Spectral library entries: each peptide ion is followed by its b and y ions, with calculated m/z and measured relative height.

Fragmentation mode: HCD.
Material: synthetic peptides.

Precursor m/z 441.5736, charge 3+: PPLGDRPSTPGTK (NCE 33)
147.1128: 17 "y1"
195.1128: 3 "b2"
248.1605: 9 "y2"
305.1819: 3 "y3"
308.1969: 1 "b3"
318.6768: 3 "b6++"
402.2347: 27 "y4"
422.2378: 7 "y8++"
461.2431: 6 "b9++"
480.2453: 5 "b5"
503.2824: 2 "y5"
508.2620: 33 "y10++"
538.2802: 8 "b11++"
564.8040: 44 "y11++"
588.8040: 3 "b12++"
613.3304: 100 "y12++"
687.3672: 6 "y7"
843.4683: 2 "y8"
1015.5167: 10 "y10"
1128.6007: 5 "y11"

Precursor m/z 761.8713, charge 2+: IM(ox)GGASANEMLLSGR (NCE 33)
175.1190: 5 "y1"
232.1404: 9 "y2"
261.1267: 19 "b2"
318.1482: 7 "b3"
319.1725: 31 "y3"
375.1697: 6 "b4"
432.2565: 22 "y4"
446.2068: 4 "b5"
545.3406: 15 "y5"
676.3810: 18 "y6"
705.3292: 5 "y14++"
805.4236: 10 "y7"
919.4666: 27 "y8"
990.5037: 23 "y9"
1077.5358: 41 "y10"
1148.5729: 13 "y11"
1205.5942: 14 "y12"
1262.6157: 100 "y13"
1409.6511: 2 "y14"

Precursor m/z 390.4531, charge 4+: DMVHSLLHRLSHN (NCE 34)
133.0608: 47 "y1"
247.0747: 8 "b2"
255.1368: 3 "y6+++"
270.1197: 11 "y2"
292.8315: 2 "y7+++"
313.6721: 3 "y5++"
357.1517: 7 "y3"
359.5368: 4 "y9+++"
382.2015: 44 "y6++"
405.2231: 100 "y10+++"
438.2459: 27 "y11+++"
438.7436: 42 "y7++"
470.2358: 4 "y4"
481.9261: 3 "y12+++"
483.2020: 2 "b4"
495.2856: 14 "y8++"
538.8016: 65 "y9++"
570.2341: 2 "b5"
607.3311: 18 "y10++"
626.3369: 8 "y5"
656.8653: 2 "y11++"
763.3958: 12 "y6"
876.4799: 7 "y7"
989.5639: 2 "y8"
1076.5959: 2 "y9"

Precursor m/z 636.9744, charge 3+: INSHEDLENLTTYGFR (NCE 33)
175.1190: 12 "y1"
228.1343: 9 "b2"
271.6397: 2 "y4++"
315.1663: 1 "b3"
322.1874: 3 "y2"
348.6510: 3 "b6++"
379.2088: 33 "y3"
452.2252: 6 "b4"
469.7143: 5 "b8++"
526.7358: 15 "b9++"
542.2722: 52 "y4"
581.2678: 8 "b5"
583.2778: 4 "b10++"
633.8017: 2 "b11++"
643.3198: 88 "y5"
696.2947: 25 "b6"
744.3675: 100 "y6"
809.3788: 22 "b7"
841.3945: 1 "y14++"
857.4516: 12 "y7"
938.4214: 27 "b8"
971.4945: 10 "y8"
1052.4644: 37 "b9"
1100.5371: 1 "y9"
1165.5483: 5 "b10"

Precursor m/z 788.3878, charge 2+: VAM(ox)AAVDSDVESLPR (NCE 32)
171.1128: 17 "b2"
175.1190: 5 "y1"
272.1717: 33 "y2"
318.1482: 43 "b3"
385.2558: 8 "y3"
389.1853: 30 "b4"
460.2224: 39 "b5"
472.2878: 22 "y4"
559.2908: 8 "b6"
601.3304: 13 "y5"
700.3988: 32 "y6"
703.3350: 2 "y13++"
815.4258: 11 "y7"
876.3768: 1 "b9"
902.4578: 44 "y8"
1017.4847: 100 "y9"
1116.5531: 95 "y10"
1187.5902: 60 "y11"
1258.6273: 52 "y12"
1405.6627: 2 "y13"

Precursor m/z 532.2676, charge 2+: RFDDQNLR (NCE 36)
175.1190: 79 "y1"
288.2030: 7 "y2"
304.1768: 11 "b2"
402.2459: 7 "y3"
419.2037: 46 "b3"
445.2118: 4 "b7++"
530.3045: 89 "y4"
534.2307: 100 "b4"
645.3315: 36 "y5"
662.2892: 29 "b5"
760.3584: 29 "y6"
776.3322: 54 "b6"
889.4163: 14 "b7"
907.4268: 43 "y7"

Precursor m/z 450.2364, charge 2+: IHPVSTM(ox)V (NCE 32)
118.0863: 17 "y1"
251.1503: 100 "b2"
265.1216: 15 "y2"
348.2030: 3 "b3"
366.1693: 3 "y3"
447.2714: 19 "b4"
453.2014: 2 "y4"
534.3035: 5 "b5"
635.3511: 13 "b6"
649.3225: 6 "y6"
782.3865: 8 "b7"